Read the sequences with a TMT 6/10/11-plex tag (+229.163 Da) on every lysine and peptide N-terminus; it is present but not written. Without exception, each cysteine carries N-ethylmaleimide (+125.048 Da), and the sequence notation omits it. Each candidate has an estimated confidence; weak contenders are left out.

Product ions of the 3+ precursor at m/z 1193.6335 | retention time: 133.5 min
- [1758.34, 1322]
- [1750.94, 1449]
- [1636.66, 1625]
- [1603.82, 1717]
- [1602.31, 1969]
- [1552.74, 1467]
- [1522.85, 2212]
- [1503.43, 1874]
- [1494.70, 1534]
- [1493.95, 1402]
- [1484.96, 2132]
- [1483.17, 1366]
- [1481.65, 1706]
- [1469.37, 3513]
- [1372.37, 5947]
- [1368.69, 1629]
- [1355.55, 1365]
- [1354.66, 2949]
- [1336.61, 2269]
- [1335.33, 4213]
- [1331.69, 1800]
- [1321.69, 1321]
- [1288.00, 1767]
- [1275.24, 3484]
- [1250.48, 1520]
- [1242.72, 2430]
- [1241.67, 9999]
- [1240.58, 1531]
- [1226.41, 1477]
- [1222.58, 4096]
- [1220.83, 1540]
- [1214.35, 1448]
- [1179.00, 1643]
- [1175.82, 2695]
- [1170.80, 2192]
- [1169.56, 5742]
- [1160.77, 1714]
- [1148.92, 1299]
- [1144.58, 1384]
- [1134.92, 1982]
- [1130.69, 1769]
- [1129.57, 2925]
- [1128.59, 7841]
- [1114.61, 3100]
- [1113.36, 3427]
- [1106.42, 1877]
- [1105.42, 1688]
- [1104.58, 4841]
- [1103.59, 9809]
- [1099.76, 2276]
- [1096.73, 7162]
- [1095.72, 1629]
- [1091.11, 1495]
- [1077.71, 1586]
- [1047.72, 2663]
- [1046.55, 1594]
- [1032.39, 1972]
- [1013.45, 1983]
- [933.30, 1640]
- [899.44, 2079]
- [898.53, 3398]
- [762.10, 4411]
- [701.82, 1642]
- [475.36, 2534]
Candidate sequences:
- DAFLEQAVSYQQFADNPAIIDDPNLVVK (highly likely)
Modifications: only the fixed ones
Formula: C157[13C]8H254N36[15N]2O50
Theoretical neutral mass: 3577.8710 Da
Matched intensity: 50%
Protein match: Phosphatidate phosphatase LPIN1 (Lpin1, Q91ZP3)
Position in protein: 515-542
Species: Mus musculus
Residues the ladder does not order: D1-Q6, S9-Q11, Q12-N16, P23-L25
Peak identities: 475.36 is y2 | 898.53 is y6 | 1013.45 is y7 | 1128.59 is y8 | 1241.67 is y9 | 1354.66 is y10 | 1522.85 is y12 | 762.10 is y12²⁺ | 1288.00 is y21²⁺ | 933.30 is b6 | 1103.59 is b8 | 1481.65 is b11 | 1077.71 is b17²⁺ | 1169.56 is b19²⁺ | 1226.41 is b20²⁺ | 1503.43 is b25²⁺ | 1552.74 is b26²⁺ | 1602.31 is b27²⁺ | 1336.61 is b10-NH3 | 1160.77 is b19-H2O²⁺ | 1113.36 is b18²⁺ or y18²⁺ | 899.44 is y6 13C | 1104.58 is b8 13C | 1129.57 is y8 13C | 1242.72 is y9 13C | 1355.55 is y10 13C

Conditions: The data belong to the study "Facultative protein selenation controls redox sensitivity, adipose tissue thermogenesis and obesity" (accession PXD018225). Sample: Mus musculus. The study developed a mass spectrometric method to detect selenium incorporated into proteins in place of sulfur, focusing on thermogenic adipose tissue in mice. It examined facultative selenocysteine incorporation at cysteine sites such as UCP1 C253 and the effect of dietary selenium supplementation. The proteins had been digested by trypsin. Fragmentation: CID; instrument: LTQ Orbitrap Velos. Fragments were measured at unit resolution, so match them within 0.5 m/z.